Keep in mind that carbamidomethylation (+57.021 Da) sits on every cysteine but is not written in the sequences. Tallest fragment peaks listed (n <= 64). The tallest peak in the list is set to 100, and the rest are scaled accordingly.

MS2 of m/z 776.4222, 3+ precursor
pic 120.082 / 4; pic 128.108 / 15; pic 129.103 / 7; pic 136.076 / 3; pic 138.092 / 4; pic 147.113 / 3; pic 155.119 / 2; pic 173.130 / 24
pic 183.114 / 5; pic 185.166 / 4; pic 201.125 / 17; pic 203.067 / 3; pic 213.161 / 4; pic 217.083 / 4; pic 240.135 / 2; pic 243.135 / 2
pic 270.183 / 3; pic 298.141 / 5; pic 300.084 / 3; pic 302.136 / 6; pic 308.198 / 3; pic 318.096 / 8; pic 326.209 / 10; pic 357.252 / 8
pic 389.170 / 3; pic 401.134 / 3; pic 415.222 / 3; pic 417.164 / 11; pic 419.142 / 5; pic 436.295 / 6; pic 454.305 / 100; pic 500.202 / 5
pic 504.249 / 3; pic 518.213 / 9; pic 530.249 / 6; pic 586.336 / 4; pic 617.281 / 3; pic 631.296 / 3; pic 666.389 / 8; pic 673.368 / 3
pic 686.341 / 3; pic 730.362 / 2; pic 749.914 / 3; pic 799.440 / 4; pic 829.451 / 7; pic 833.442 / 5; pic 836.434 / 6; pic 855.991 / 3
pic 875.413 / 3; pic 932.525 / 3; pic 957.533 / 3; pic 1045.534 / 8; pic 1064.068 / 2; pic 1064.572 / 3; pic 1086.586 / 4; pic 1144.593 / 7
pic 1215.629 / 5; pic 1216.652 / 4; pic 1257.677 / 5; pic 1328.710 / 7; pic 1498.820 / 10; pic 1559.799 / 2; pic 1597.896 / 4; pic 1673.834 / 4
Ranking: {"VTDSDVIVGILEEKYPDPPLK": "99%"}
Mods: none; Elemental formula: C106H171N23O35; Monoisotopic mass: 2326.2308 Da; Explained intensity: 75%; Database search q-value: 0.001
Fragment annotation:
m/z 129.10: y1-H2O
m/z 136.08: Y immonium
m/z 147.11: y1
m/z 173.13: a2
m/z 183.11: b2-H2O
m/z 185.17: VI-CO internal
m/z 201.13: b2
m/z 203.07: DS internal
m/z 213.16: VI internal
m/z 217.08: TD internal
m/z 243.14: LE internal
m/z 270.18: IVG internal
m/z 298.14: b3-H2O
m/z 300.08: DSD-H2O internal
m/z 302.14: SDV internal
m/z 308.20: PPL internal
m/z 318.10: DSD internal
m/z 357.25: y3
m/z 415.22: y7^2
m/z 417.16: DSDV internal
m/z 419.14: TDSD internal
m/z 436.30: y4-H2O
m/z 454.31: y4
m/z 500.20: b5-H2O
m/z 504.25: KYPD internal
m/z 518.21: b5
m/z 617.28: b6
m/z 666.39: y6
m/z 730.36: b7
m/z 749.91: b14^2
m/z 799.44: y14^2
m/z 829.45: y7
m/z 855.99: y15^2
m/z 957.53: y8
m/z 1064.07: y19^2
m/z 1064.57: y19^2+i
m/z 1086.59: y9
m/z 1215.63: y10
m/z 1328.71: y11
m/z 1498.82: b14
m/z 1597.90: y14

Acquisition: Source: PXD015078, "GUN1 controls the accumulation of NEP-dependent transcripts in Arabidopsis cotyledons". The biological material was derived from Arabidopsis thaliana. Soluble protein extracts from 6-day-old seedlings grown on plates with or without the plastid translation inhibitor lincomycin were analysed by DDA proteomics to find chloroplast transit peptide fragments. Wild type and gun1 mutants were compared; the runs here are wild type (Col-0) only. Recorded for this sample: strain: Col-0; genotype: wild type; material: seedlings (cotyledons); treatment: lincomycin; time: 6 days after sowing; extract: soluble protein fraction. Protease used: trypsin. Tandem mass spectra were obtained on Q Exactive.